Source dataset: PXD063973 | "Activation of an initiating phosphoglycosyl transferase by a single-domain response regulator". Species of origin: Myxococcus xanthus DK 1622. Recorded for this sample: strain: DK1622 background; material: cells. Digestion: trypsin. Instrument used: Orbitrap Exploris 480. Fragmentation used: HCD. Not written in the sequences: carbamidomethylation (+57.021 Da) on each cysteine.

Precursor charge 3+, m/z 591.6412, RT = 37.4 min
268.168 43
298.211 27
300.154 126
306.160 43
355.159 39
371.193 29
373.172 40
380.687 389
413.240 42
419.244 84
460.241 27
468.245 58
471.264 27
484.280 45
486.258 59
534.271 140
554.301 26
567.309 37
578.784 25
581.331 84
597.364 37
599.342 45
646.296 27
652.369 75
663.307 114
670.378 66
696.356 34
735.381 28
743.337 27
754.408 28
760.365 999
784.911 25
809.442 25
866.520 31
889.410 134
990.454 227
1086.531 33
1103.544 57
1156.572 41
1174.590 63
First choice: SVGELLALTEPEDLMR
Posterior probability: 99%
Alternatives: none in contention
Calculated monoisotopic mass: 1771.9026 Da
Explained intensity: 86%
Source protein: ATP-dependent Clp protease ATP-binding subunit ClpX (clpX, Q1D541)
Residues: 287-302
Neutral mass: 1771.902 Da
Peaks accounted for:
298.211 internal-LLA
300.154 internal-GEL
306.160 y2
355.159 b4-H2O
373.172 b4
380.687 y6^2
413.240 internal-GELL
419.244 y3
468.245 b5-H2O
486.258 b5
534.271 y4
578.784 y10-H2O^2
581.331 b6-H2O
599.342 b6
652.369 b7-H2O
663.307 y5
670.378 b7
743.337 y6-NH3
760.365 y6
784.911 y14-H2O^2
889.410 y7
990.454 y8
1103.544 y9
1156.572 y10-H2O
1174.590 y10